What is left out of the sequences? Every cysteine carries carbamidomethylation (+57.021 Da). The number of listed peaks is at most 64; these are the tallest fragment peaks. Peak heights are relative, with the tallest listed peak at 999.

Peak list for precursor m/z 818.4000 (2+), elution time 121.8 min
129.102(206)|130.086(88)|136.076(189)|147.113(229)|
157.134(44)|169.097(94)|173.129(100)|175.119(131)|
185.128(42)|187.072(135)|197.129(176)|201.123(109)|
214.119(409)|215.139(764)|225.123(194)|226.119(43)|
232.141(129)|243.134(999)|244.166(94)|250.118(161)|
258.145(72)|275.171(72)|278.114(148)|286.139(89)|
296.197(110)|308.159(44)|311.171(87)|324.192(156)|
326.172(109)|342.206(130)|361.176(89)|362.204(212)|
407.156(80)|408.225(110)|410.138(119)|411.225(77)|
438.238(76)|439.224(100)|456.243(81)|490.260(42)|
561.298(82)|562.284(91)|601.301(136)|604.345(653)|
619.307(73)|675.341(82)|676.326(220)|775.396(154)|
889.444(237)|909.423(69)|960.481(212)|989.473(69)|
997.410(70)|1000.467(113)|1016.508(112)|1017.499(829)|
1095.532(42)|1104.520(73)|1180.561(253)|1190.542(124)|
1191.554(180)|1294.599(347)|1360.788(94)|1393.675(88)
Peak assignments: y1 +K (147.113), y2 +Q (275.171), y3 +S (362.204), y4 +Q (490.260), y5 +A (561.298), y7 +VN(+0.98) (775.396), y8 +N (889.444), y10 +GA (1017.499), y11 +Y (1180.561), y12 +N (1294.599), y13 +V (1393.675), b2 +EL (243.134), b3 +V (342.206), b4 +N (456.243), b5 +Y (619.307), b6 +G (676.326), b9 +ANV (960.481), y1-18 (129.102), y1-17 (130.086), y2-17 (258.145), y10-17 (1000.467), b2-18 (225.123), b3-18 (324.192), b4-18 (438.238), b4-17 (439.224), b5-18 (601.301), a2 (215.139), internal N(+0.98)A (187.072), internal VN (214.119), internal NY-28 (250.118), internal NY (278.114), internal VN(+0.98)A (286.139), immonium Y (136.076)
Peptide call: ELVNYGANVN(+0.98)AQSQK, probability 90%
Modified residues: deamidation on N10
Chemical formula: C69H110N20O26
Error: -2.8 ppm
Backbone bonds with an ion: 13 of 14
Neutral mass: 1634.785 Da
Residues whose order the peaks leave open: E1-L2

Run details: Organism(s): Homo sapiens. The erythroleukemia cell lines K562 and UT7 were analysed alongside, and each sample was split into SCX fractions. Sample conditions: material: cord blood-derived erythroid cells; fraction: SCX fraction 1; method: Q Exactive, label-free. Cleaved with trypsin. Acquired with HCD fragmentation.